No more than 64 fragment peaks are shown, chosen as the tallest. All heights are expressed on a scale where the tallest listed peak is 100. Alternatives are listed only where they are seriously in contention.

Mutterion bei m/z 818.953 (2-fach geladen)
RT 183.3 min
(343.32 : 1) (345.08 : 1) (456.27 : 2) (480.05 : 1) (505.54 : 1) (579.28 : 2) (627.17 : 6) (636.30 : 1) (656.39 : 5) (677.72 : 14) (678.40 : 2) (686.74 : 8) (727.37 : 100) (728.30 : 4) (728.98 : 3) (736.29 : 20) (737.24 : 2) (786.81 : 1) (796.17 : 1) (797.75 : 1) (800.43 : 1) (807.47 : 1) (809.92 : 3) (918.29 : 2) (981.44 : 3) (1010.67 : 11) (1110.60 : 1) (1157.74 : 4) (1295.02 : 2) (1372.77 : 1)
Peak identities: 627.17 y6, 981.44 y9 +PAW, 656.39 b4, 1010.67 b7 +PAW, 1157.74 b8 +F, 1372.77 b11 +GGT, 809.92 p-H2O++
Proposed peptide: (tmt)-ILAEPAWFGGTVF
Est. probability: 90%
Other candidates: nothing close
Modifications: a TMT 6/10/11-plex tag on the N-terminus
Intensity explained: 17%
Bonds covered: 4 of 12
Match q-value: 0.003
Protein match: DUF913 domain-containing protein (PAPYR_10854, A0ABQ8U504)
Residues: 594-606
Species: Paratrimastix pyriformis
Observed mass: 1635.891 Da
Peptide ends: one end was not made by the enzyme
Order taken from the database: I1-E4, P5-W7, G9-T11, V12-F13

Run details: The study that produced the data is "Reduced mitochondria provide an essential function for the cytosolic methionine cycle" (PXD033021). The sample analysed here came from Paratrimastix pyriformis. The sample: material: cells; tmt channels: differential centrifugation subcellular fractions (LOPIT). Digestion was done with trypsin. Instrument used: Orbitrap Fusion. Fragmentation used: CID. Expect fragment mass errors of up to 0.5 m/z.